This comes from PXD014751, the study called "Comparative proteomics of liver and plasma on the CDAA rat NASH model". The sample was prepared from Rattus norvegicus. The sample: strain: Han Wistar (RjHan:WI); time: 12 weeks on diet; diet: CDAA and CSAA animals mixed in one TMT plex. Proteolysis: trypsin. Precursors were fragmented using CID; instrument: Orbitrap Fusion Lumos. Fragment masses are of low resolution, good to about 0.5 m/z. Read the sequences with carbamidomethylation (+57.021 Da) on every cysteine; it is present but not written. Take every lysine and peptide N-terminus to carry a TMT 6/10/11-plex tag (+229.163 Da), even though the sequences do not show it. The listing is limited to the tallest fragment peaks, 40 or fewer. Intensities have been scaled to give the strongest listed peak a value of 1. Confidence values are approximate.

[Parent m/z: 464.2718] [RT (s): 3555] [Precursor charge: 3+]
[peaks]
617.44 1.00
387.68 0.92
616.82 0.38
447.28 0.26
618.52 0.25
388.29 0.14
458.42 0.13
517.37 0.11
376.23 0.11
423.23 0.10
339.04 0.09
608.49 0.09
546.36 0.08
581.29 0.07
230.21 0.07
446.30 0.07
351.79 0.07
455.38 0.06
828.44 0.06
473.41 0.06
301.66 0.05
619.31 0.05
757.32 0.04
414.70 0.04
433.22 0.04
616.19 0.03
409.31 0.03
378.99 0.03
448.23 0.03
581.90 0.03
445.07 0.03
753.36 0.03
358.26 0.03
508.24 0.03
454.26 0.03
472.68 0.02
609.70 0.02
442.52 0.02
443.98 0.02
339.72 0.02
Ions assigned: 376.23 is y1 +K, 447.28 is y2 +A, 546.36 is y3 +V, 617.44 is y4 +A, 446.30 is b2 +SE, 301.66 is b3(2+) +R, 387.68 is b5(2+) +GD, 423.23 is b6(2+) +A, 508.24 is b8(2+) +VA, 757.32 is b5-NH3, 458.42 is parent-H2O(3+), 448.23 is y2 13C, 618.52 is y4 13C
Proposed peptide: SERGDAVAK
Estimated confidence: 0.99
Mods: only the fixed ones; Formula: C53[13C]8H105N15[15N]2O19; Monoisotopic mass: 1389.7982 Da; Precursor mass error: -3.3 ppm; Explained intensity: 65%; Measured neutral mass: 1389.794 Da